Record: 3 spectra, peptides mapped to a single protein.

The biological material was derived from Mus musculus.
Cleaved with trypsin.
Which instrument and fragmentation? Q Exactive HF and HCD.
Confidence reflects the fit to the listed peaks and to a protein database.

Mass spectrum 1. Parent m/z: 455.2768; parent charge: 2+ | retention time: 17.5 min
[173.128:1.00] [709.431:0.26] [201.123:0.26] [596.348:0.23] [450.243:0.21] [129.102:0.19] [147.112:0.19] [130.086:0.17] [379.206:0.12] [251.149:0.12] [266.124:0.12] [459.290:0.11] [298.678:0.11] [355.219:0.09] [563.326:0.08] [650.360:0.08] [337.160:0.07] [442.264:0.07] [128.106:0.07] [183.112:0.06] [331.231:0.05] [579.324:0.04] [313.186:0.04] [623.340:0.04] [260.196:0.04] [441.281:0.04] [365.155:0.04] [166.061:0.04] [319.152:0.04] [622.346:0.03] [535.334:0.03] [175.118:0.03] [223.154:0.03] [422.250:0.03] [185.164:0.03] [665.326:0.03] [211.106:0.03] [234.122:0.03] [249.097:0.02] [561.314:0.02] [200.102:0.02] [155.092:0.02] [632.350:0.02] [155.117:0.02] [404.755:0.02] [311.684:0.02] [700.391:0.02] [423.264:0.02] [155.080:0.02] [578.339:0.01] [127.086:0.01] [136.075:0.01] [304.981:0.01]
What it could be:
1. TVIHQAIK, secure
Peak labels: 173.13 [a2] | 709.43 [y6] | 201.12 [b2] | 596.35 [y5] | 450.24 [internal-IHQA] | 129.10 [y1-H2O] | 147.11 [y1] | 130.09 [y1-NH3] | 379.21 [internal-IHQ] | 251.15 [internal-IH] | 266.12 [internal-HQ] | 459.29 [y4] | 298.68 [y5 2+] | 355.22 [y6 2+] | 650.36 [b6] | 337.16 [internal-HQA] | 442.26 [y4-NH3] | 183.11 [b2-H2O] | 331.23 [y3] | 579.32 [b5] | 313.19 [internal-QAI] | 260.20 [y2] | 441.28 [y4-H2O] | 223.15 [internal-IH-CO] | 561.31 [b5-H2O] | 200.10 [internal-QA] | 632.35 [b6-H2O] | 404.76 [y7 2+]

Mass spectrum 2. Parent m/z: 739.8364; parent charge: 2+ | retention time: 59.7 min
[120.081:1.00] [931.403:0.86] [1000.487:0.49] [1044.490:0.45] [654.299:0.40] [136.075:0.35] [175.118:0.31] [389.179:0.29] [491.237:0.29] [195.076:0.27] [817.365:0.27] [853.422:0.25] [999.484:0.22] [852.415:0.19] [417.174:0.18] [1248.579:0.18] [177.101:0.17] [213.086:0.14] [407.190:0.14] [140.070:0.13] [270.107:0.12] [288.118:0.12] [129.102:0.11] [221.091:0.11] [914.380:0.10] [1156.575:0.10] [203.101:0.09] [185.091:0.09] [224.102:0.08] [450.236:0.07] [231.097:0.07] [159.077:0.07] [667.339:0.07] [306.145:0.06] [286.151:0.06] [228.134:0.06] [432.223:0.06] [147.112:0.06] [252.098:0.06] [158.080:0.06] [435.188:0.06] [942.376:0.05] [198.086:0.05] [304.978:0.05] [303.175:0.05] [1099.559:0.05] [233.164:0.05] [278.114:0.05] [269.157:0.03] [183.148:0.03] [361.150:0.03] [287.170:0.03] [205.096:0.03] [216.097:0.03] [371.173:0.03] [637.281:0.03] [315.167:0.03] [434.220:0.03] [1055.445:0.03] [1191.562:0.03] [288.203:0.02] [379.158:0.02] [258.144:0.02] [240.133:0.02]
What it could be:
1. ETGFINYYGMQR, secure
Peak labels: 120.08 [F immonium] | 931.40 [y7] | 1044.49 [y8] | 654.30 [y5] | 136.08 [Y immonium] | 175.12 [y1] | 491.24 [y4] | 817.37 [y6] | 417.17 [b4-H2O] | 1248.58 [y10] | 177.10 [internal-GF-CO] | 213.09 [b2-H2O] | 407.19 [a4] | 270.11 [b3-H2O] | 288.12 [b3] | 914.38 [y7-NH3] | 203.10 [a2] | 231.10 [b2] | 159.08 [internal-TG] | 306.15 [internal-TGF] | 286.15 [y2-NH3] | 228.13 [internal-IN] | 432.22 [internal-GFIN] | 435.19 [b4] | 303.18 [y2] | 278.11 [internal-NY] | 205.10 [internal-GF] | 637.28 [y5-NH3] | 434.22 [y3] | 1191.56 [y9]
Apparently also in the isolation window: YGTGVFGQSEYLR, charge 2, m/z 738.86; its peaks: 221.09 [b2] | 288.20 [y2] | 379.16 [b4] | 667.34 [y5] | 852.42 [y7] | 999.48 [y8]

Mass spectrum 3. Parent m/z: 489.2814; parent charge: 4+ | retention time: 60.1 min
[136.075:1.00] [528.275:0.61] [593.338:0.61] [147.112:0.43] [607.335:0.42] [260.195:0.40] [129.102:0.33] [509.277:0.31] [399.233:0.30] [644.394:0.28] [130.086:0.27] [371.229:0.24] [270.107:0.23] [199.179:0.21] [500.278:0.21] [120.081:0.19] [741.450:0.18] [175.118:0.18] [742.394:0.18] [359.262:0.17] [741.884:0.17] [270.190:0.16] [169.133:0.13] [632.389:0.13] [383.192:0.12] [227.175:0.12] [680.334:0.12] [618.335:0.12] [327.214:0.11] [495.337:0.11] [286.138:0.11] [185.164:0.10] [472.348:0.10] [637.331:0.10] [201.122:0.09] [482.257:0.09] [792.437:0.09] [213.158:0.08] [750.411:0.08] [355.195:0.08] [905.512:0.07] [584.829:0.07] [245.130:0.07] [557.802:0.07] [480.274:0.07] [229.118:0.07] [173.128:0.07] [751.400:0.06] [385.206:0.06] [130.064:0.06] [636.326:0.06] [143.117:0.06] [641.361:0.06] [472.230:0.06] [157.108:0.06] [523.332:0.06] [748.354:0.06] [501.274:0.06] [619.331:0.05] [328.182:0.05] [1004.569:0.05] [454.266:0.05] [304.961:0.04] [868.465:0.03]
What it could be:
1. RIEEYGLRPVPGDLVLK, secure
Peak labels: 136.08 [Y immonium] | 528.28 [b4] | 147.11 [y1] | 607.34 [b10 2+] | 260.20 [y2] | 129.10 [y1-H2O] | 509.28 [b8 2+] | 399.23 [b3] | 644.39 [y6] | 130.09 [y1-NH3] | 371.23 [y7 2+] | 270.11 [internal-PGD] | 500.28 [a4] | 741.45 [y7] | 359.26 [y3] | 741.88 [b13 2+] | 270.19 [b2] | 632.39 [y12 2+] | 383.19 [internal-PGDL] | 327.21 [internal-GLR] | 286.14 [internal-GDL] | 185.16 [internal-LV-CO] | 472.35 [y4] | 201.12 [internal-DL-CO] | 482.26 [internal-PGDLV] | 213.16 [internal-LV] | 557.80 [b9 2+] | 229.12 [internal-DL] | 385.21 [internal-GDLV] | 748.35 [b6]

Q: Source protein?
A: Pseudouridylate synthase 7 homolog (Pus7, Q91VU7).

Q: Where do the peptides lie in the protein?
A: TVIHQAIK (204-211), ETGFINYYGMQR (367-378), RIEEYGLRPVPGDLVLK (490-506).

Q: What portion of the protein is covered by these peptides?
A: Residue count: 37 covered of 660 total (6%).